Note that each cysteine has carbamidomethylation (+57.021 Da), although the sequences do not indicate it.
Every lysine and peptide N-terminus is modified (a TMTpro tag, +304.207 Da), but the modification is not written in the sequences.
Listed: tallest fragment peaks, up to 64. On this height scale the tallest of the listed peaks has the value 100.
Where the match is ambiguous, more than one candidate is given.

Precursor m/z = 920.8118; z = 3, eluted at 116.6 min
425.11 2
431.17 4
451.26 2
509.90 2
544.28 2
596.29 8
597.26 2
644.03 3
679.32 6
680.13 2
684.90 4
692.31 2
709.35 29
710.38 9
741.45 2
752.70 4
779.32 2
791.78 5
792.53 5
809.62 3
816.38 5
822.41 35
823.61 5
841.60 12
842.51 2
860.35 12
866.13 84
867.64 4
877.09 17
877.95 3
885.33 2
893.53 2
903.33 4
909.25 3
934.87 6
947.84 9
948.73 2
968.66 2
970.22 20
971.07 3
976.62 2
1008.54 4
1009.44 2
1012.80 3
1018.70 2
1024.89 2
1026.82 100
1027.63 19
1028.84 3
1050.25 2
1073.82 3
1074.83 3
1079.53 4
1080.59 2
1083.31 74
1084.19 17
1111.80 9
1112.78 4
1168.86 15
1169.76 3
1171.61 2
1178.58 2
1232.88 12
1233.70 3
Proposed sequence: LLEMNLMHAPQVADAILGNQMF (99%)
Mods: only the fixed ones
Matched intensity: 58%
Bond coverage: 10 of 21
Taxon: Homo sapiens
Measured neutral mass: 2759.414 Da
Specificity: one end was not made by the enzyme
Order not shown by the fragments: L1-Q11, M21-F22
Fragment matches:
y_5+	596.29
y_5+ 13C	597.26
y_6-NH3+	692.31
y_6+	709.35
y_6+ 13C	710.38
y_7+	822.41
b_12++	841.60
b_13++	877.09
y_8+	893.53
b_15++	970.22
y_9+	1008.54
y_9+ 13C	1009.44
b_16++	1026.82
y_10+	1079.53
y_10+ 13C	1080.59
b_17++	1083.31
b_18++	1111.80
b_19++	1168.86
y_11+	1178.58
b_20++	1232.88

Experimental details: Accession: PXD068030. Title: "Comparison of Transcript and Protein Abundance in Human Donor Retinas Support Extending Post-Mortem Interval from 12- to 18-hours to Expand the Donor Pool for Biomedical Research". Sample species: Homo sapiens. Recorded for this sample: material: retina (macular punch inferior to fovea); mixed in multiplex: post-mortem interval 12 h and 18 h, 7 donors; fraction: high pH fraction 33% acetonitrile. The digesting enzyme was trypsin. The measurements used Orbitrap Eclipse as the mass spectrometer and CID for fragmentation. The fragment scans are low resolution (about ±0.5 m/z).